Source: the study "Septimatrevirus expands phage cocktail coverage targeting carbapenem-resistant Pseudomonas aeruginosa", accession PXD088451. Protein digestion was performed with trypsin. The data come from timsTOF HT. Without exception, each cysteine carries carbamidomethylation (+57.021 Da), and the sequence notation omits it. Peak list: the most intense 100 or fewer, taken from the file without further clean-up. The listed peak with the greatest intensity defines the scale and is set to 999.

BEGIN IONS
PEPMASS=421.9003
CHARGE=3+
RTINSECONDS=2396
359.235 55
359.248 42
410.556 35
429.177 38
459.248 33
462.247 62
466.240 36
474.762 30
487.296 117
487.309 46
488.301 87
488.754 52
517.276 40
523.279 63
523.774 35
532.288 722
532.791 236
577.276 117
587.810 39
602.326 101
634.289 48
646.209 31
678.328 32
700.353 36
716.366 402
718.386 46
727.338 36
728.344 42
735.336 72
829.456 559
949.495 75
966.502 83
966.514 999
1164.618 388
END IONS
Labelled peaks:
- 487.296: y5
- 602.326: y6 +D
- 716.366: y7 +N
- 829.456: y8 +I
- 966.514: y9 +H
- 532.288: y10++ +P
- 1164.618: y11 +T
- 488.754: b10++
- 949.495: y9-NH3
- 474.762: y9-H2O++
- 523.279: y10-H2O++
- 523.774: y10-NH3++
- 462.247: internal-PHIN
- 577.276: internal-PHIND
- 532.791: y10++ M+1
Ranked matches:
  VTPHINDGAALR	very strong
Calculated monoisotopic mass: 1262.6731 Da; Error: +4.7 ppm; Matched intensity: 82%; Cleavages seen: 8 of 11; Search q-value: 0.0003; Observed mass: 1262.679 Da; Residues whose order the peaks leave open: G8-A10, L11-R12